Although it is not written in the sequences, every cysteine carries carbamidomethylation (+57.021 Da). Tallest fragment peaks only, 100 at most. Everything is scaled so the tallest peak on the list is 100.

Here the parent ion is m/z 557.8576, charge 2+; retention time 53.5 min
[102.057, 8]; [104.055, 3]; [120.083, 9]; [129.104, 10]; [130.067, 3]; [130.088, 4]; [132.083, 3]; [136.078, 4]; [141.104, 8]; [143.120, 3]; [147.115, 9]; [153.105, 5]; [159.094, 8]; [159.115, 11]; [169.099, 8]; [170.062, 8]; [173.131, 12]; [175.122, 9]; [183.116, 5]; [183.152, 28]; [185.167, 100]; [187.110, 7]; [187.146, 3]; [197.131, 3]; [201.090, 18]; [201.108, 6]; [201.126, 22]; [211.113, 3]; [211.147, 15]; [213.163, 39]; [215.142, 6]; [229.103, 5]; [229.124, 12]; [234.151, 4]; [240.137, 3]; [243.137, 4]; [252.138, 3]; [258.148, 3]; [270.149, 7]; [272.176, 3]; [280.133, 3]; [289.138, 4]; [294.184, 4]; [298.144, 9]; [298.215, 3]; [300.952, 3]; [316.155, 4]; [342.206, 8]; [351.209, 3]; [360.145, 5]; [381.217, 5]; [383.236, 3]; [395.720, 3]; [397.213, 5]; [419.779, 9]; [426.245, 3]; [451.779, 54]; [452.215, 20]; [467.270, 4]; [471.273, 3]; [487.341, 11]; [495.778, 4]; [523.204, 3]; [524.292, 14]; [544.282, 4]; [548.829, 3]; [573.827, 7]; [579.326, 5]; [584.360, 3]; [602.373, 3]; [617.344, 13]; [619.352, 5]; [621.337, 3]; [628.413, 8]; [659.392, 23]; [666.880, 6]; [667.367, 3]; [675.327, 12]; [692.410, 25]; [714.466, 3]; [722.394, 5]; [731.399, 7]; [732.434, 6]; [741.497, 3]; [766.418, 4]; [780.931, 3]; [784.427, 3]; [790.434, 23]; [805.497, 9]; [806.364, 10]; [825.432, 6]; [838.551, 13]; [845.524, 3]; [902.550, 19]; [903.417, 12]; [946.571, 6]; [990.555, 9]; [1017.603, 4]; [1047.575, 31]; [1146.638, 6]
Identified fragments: 147.12 (y(1)), 579.33 (y(5)), 692.41 (y(6)), 805.50 (y(7)), 902.55 (y(8)), 451.78 (y(8)²⁺), 213.16 (b(2)), 129.10 (y(1)-H2O), 130.09 (y(1)-NH3), 201.13 (y(2)-NH3), 628.41 (y(6)-CH4SO), 741.50 (y(7)-CH4SO), 838.55 (y(8)-CH4SO), 419.78 (y(8)-CH4SO²⁺), 185.17 (a(2)), 471.27 (internal-PIIM[Oxidation]), 584.36 (internal-PIIM[Oxidation]L), 104.06 (M immonium)
Proposed peptides: {"IVPIIM[Oxidation]LTAK": "confident"}
Mods: oxidation on M6 | Formula: C52H95N11O13S | Calculated mass: 1113.6832 Da | Mass error: +15.7 ppm | Explained intensity: 37% | Protein: DNA-binding response regulator (CKN69_01400, A0A2R7ZYJ2) | Protein's organism: Carnobacterium divergens | Precursor neutral mass: 1113.701 Da | Order not fixed by the main ion series: I1-V2, M6-A9
Likely also present: IVEVSVGSLMGDAIKR, 3+, precursor 558.65. Ions: 175.12 (y(1)), 342.21 (b(3)), 487.34 (y(4)), 602.37 (y(5)), 659.39 (y(6)), 790.43 (y(7)), 990.56 (y(9)), 1047.58 (y(10)), 1146.64 (y(11))

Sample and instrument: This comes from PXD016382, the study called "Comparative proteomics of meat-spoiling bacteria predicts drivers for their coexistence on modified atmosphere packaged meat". Recorded for this sample: material: bacterial cells; medium: meat simulation medium; time: exponential growth phase. The digest was prepared with trypsin. Spectra were recorded on Q Exactive HF-X using HCD fragmentation.